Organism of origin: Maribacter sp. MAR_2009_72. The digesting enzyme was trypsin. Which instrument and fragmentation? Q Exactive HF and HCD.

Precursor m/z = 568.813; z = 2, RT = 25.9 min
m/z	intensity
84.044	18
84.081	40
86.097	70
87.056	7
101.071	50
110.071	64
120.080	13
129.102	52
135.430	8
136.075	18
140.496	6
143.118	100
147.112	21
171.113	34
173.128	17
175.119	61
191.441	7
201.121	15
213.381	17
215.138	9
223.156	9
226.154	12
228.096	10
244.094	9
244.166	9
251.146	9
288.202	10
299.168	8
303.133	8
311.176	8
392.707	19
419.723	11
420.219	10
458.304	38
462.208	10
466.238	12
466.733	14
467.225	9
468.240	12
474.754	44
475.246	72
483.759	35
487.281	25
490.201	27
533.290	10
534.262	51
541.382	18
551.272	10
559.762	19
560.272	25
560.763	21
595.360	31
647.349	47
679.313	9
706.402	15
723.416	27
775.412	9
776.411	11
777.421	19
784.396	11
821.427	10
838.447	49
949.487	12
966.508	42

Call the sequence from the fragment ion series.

The precursor is at m/z 568.813, its charge is 2+, and its neutral mass is 1135.611 Da.

y ladder, starting at 19.018 for water plus a proton, read from the C-terminus:
y1 175.119: +156.101 = R
y2 288.202: +113.083 = L/I
y4 458.304: +170.102 = possibly A + V, or G + L/I (order not shown)
y5 595.360: +137.056 = H
y6 723.416: +128.056 = Q
y7 838.447: +115.031 = D
y8 966.508: +128.061 = Q
What is left from the last y ion to MH+: 170.11 = possibly A + V, or G + L/I (order not shown)

Series: b; read from: N-terminus; start: a proton (1.007):
b2 171.113: +170.106 = possibly A + V, or G + L/I (order not shown)
b3 299.168: +128.055 = Q
b? 679.313: +380.145 = a gap that this step does not resolve

From these steps alone: <gap 170.106>QDQH<gap 170.102>LR. Mass does not tell L from I, so L stands for either.

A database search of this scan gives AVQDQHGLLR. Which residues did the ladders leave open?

170.106: AV, 170.106 by calculation
170.102: GL, 170.106 by calculation
Calculated mass 1135.610 Da; observed 1135.611 Da.

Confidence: confident
Interpreted peaks:
84.044 imm. Q-NH3
86.097 imm. L/I
101.071 imm. Q
110.071 imm. H
143.118 a2
171.113 b2
175.119 y1
288.202 y2
299.168 b3
419.723 y7^2
458.304 y4
474.754 y8-H2O^2
475.246 y8-NH3^2
483.759 y8^2
533.290 y9^2
595.360 y5
679.313 b6
706.402 y6-NH3
723.416 y6
821.427 y7-NH3
838.447 y7
949.487 y8-NH3
966.508 y8